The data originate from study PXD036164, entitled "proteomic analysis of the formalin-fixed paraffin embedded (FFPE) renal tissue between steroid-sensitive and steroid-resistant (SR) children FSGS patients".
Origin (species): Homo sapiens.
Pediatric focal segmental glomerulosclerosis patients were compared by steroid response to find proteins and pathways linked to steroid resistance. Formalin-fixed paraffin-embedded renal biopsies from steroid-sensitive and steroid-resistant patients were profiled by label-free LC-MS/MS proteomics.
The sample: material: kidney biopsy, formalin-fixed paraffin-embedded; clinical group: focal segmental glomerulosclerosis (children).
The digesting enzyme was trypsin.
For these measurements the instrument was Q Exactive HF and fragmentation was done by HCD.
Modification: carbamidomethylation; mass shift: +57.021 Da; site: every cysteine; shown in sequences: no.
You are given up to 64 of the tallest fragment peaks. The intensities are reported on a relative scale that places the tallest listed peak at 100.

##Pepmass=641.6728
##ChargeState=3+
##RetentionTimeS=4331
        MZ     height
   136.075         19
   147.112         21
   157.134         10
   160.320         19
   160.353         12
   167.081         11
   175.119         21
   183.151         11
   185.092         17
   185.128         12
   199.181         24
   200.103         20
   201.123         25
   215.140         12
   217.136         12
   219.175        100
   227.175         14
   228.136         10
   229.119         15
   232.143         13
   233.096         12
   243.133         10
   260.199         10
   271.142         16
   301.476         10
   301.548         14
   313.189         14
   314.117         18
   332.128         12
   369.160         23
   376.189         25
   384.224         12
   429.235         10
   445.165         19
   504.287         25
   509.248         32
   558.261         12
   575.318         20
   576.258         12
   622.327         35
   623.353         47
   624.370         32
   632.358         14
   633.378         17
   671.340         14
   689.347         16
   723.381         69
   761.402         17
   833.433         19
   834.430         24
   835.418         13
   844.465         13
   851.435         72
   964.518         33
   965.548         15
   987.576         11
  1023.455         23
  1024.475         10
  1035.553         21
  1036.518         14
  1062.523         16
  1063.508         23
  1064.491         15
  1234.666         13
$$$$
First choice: EMAMLIAQALQTINYGR
Assignment confidence: 99%
Next best: n/a
Molecular formula: C83H139N23O25S2
Theoretical neutral mass: 1921.9754 Da
Cleavages seen: 11 of 16
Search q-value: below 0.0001
Source protein: Inositol monophosphatase 2 (IMPA2, O14732)
Protein positions: 268-284
Taxon: Homo sapiens
Measured neutral mass: 1921.997 Da
Stretches of unproven order: E1-A3, M4-L5, A7-Q8, N14-Y15
Peak annotations:
m/z 136.08: imm(Y)
m/z 175.12: y1
m/z 232.14: y2
m/z 233.10: a2
m/z 271.14: AQA internal
m/z 313.19: IAQ internal
m/z 314.12: b3-18
m/z 332.13: b3
m/z 384.22: IAQA internal
m/z 445.17: b4-18
m/z 509.25: y4
m/z 576.26: b5
m/z 622.33: y5
m/z 689.35: b6
m/z 723.38: y6
m/z 833.43: y7-18
m/z 851.44: y7
m/z 964.52: y8
m/z 1035.55: y9
m/z 1234.67: y11